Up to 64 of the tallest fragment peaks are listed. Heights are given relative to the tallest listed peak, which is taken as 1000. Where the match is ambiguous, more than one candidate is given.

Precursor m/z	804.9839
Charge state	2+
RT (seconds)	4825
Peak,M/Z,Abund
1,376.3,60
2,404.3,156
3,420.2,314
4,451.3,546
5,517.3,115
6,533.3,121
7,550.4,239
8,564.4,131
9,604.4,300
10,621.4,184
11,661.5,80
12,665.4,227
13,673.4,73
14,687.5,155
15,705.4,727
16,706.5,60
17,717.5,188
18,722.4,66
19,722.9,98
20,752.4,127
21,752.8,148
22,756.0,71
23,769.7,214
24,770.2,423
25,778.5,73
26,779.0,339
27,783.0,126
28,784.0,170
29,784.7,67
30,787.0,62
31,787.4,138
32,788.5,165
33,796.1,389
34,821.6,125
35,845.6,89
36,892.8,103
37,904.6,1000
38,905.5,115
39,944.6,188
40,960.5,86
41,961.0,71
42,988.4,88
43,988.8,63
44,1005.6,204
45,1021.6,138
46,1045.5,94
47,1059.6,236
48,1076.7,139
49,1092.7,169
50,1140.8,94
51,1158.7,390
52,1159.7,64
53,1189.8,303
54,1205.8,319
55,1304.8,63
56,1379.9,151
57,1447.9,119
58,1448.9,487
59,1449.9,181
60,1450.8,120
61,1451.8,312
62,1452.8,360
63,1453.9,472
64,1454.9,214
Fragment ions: 404.3 y4 2+, 420.2 b1, 451.3 y1, 533.3 b2, 550.4 y2, 604.4 b3, 621.4 y3, 687.5 b4-H2O, 705.4 b4, 706.5 b4 isotope, 796.1 prec-H2O 2+, 904.6 y5, 905.5 y5 isotope, 988.4 b6, 1005.6 y6, 1059.6 b7, 1076.7 y7, 1158.7 b8, 1159.7 b8 isotope, 1189.8 y8
Proposed peptide: [+304.2071]-DLATPWAVK[+304.2071], 0.99
Mods: a TMTpro tag on the N-terminus and a TMTpro tag on K9 | Molecular formula: C63[13C]14H123N13[15N]4O19 | Precursor mass error: +0.0 ppm | Bonds covered: 8 of 8 | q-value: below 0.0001 | Neutral mass: 1607.953 Da | Order not shown by the fragments: none

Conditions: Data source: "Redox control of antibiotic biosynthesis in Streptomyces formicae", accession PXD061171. Sampled organism(s): Streptomyces formicae. Sample details: material: whole-cell biomass; medium: SFM agar; time: 5 days growth. The enzyme used for digestion was trypsin. Setup: Orbitrap Eclipse, CID. Fragments were measured at unit resolution, so match them within 0.5 m/z.